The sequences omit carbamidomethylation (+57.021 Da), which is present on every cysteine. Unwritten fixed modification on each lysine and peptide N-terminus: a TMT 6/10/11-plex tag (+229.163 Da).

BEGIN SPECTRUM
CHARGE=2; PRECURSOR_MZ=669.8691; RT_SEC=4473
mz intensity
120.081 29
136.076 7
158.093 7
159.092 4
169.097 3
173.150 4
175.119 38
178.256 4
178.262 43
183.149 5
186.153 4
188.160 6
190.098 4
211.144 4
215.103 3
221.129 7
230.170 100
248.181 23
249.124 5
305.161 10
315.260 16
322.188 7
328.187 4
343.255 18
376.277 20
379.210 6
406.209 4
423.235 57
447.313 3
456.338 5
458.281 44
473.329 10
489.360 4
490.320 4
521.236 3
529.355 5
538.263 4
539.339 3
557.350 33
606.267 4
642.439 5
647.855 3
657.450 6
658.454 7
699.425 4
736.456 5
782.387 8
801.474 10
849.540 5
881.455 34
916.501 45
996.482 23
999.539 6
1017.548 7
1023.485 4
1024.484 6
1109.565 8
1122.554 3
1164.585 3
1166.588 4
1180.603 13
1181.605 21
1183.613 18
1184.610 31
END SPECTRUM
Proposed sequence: IDVLMDTFR
Reliability: 99%
Next best: none
Modifications: only the fixed ones
Calculated monoisotopic mass: 1337.7216 Da
Precursor error: +1.5 ppm
Share of listed intensity explained: 63%
Bonds covered: 7 of 8
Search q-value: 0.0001
Source protein: Activating signal cointegrator 1 complex subunit 1 (Ascc1, A0A9J7F137)
Protein's organism: Cricetulus griseus
Measured neutral mass: 1337.724 Da
Fragment matches:
| m/z | ion |
|---|---|
| 230.170 | whole tag |
| 423.235 | y3 |
| 916.501 | b6 |
| 458.281 | b2 |
| 175.119 | y1 |
| 881.455 | y7 |
| 557.350 | b3 |
| 120.081 | Imm-F |
| 996.482 | y8 |
| 343.255 | b1 |
| 315.260 | a1 |
| 305.161 | y2-17 |
| 801.474 | b5 |
| 782.387 | y6 |
| 158.093 | y1-17 |
| 221.129 | internal-TF-28 |
| 322.188 | y2 |
| 1017.548 | b7 |
| 999.539 | b7-18 |
| 249.124 | internal-TF |
| 529.355 | a3 |
| 328.187 | internal-DVL |
| 406.209 | y3-17 |
| 538.263 | y4 |
| 539.339 | b3-18 |
| 215.103 | internal-DV |
| 521.236 | y4-17 |

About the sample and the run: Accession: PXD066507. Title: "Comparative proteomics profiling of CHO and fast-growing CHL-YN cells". The specimen is from Cricetulus griseus. Sample details: tmt channels: CHO-K1-IgG cells, CHL-YN-IgG cells, lung tissue (triplicates); fraction: 24. The peptides come from proteins digested with trypsin. Instrument = Orbitrap Fusion Lumos; fragmentation = HCD.